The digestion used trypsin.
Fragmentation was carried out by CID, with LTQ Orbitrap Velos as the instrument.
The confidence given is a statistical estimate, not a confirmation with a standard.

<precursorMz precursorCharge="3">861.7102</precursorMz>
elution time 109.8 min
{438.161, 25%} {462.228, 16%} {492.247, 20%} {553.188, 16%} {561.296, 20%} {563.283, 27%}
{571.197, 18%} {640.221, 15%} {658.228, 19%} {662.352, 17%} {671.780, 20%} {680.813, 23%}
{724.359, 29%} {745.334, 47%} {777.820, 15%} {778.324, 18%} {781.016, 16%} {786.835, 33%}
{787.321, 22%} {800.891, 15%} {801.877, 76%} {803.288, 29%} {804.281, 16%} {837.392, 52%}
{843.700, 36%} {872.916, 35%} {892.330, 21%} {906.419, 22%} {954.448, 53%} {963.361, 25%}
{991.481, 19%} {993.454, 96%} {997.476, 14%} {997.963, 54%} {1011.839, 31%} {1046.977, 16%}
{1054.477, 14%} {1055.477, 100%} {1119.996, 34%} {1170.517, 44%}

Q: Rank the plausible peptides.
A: ENTEDSYAAIEHMVSDEVAQ(deam)CLK
Match probability: 0.95

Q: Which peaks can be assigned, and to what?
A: 492.247 y4, 563.283 y5, 571.197 b5-H2O, 658.228 b6-H2O, 662.352 y6, 671.780 b12-H2O²⁺, 680.813 y12²⁺, 745.334 y13²⁺, 786.835 b14-H2O²⁺, 787.321 b14-NH3²⁺, 801.877 y14²⁺, 837.392 y15²⁺, 872.916 y16²⁺, 892.330 b8-H2O, 906.419 y8, 954.448 y17²⁺, 963.361 b9-H2O, 993.454 y9, 997.963 y18²⁺, 1055.477 y19²⁺, 1119.996 y20²⁺, 1170.517 y21²⁺